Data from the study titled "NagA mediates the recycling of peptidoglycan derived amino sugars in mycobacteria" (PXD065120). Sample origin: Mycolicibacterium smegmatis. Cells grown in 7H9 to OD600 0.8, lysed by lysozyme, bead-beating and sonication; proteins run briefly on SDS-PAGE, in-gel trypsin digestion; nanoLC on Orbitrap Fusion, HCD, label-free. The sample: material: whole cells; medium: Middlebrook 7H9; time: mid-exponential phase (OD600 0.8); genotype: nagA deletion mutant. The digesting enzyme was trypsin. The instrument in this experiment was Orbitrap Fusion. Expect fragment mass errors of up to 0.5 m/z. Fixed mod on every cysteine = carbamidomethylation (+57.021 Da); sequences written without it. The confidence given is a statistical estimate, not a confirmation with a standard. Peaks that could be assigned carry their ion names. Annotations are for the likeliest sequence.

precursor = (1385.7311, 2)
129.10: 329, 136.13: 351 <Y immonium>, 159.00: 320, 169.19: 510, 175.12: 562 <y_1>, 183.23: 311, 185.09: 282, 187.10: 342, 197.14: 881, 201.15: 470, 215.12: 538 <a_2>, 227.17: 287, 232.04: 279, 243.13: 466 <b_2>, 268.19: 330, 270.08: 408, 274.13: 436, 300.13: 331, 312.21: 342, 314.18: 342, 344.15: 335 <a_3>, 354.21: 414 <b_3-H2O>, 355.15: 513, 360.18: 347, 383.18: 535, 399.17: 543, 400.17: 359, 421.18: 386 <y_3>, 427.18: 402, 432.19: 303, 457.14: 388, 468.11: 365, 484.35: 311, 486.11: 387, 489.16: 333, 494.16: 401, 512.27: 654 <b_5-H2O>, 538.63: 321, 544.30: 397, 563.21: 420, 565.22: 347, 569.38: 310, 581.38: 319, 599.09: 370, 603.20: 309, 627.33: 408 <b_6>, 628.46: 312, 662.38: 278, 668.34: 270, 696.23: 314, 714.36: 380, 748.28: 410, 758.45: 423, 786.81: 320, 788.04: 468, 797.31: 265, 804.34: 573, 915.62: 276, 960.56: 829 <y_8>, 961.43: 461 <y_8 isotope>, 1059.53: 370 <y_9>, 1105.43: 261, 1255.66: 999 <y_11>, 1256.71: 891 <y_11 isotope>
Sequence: EIEGTPVYPSLSELPVVPDLVDVFR, probability 0.90
Theoretical neutral mass: 2769.4477 Da | Mass error: -0.0 ppm | Precursor neutral mass: 2769.448 Da | Order not fixed by the main ion series: E1-I2, E3-P6, V7-L14, P15-V16, P18-D22, V23-F24